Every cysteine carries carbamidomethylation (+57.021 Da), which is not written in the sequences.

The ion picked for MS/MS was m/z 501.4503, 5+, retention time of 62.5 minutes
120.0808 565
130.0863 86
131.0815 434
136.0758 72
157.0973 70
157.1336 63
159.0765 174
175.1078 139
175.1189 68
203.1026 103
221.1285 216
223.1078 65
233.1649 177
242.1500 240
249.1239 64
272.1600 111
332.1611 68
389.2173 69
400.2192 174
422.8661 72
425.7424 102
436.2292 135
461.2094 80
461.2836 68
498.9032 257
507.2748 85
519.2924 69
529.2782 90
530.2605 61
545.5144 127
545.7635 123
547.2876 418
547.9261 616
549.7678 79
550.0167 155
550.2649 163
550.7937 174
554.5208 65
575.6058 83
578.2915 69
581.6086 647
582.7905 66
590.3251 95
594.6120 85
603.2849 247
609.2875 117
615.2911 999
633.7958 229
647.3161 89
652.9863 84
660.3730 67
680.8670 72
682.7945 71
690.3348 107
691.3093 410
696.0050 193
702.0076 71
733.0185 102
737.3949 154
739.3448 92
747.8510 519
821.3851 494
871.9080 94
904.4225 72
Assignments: y15+++ 615.2911, y14+++ 581.6086, y13+++ 547.9261, immonium F 120.0808, y12++ 747.8510, y13++ 821.3851, a2 131.0815, b5 547.2876, y11++ 691.3093, y12+++ 498.9032, internal-IQ 242.1500, y10++ 633.7958, internal-TF-CO 221.1285, b4 400.2192, b2 159.0765, internal-TT-CO 175.1078, y3 436.2292, b3 272.1600, internal-TT 203.1026, y14++ 871.9080, y12-NH3++ 739.3448, b5-H2O 529.2782, y16+++ 652.9863, y11+++ 461.2094, y10+++ 422.8661, y17+++ 702.0076, y11-NH3++ 682.7945, internal-IQF 389.2173, a5 519.2924, y1 175.1189, b6 660.3730, internal-TF 249.1239, b5-NH3 530.2605
Assignment: SAIQFLTTFLDNNRHGHDFNR 99%
Modified residues: none | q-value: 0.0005 | Measured neutral mass: 2502.215 Da | Residues whose order the peaks leave open: S1-A2, N12-D18, F19-N20

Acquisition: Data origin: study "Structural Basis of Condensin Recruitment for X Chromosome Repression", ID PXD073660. The sample was obtained from Caenorhabditis elegans. Recorded for this sample: treatment: BS3 cross-linking; dose: 0.5 mM BS3; extract: in-gel trypsin digest of cross-linked bands. The peptides result from digestion with trypsin. MS instrument: Orbitrap Ascend.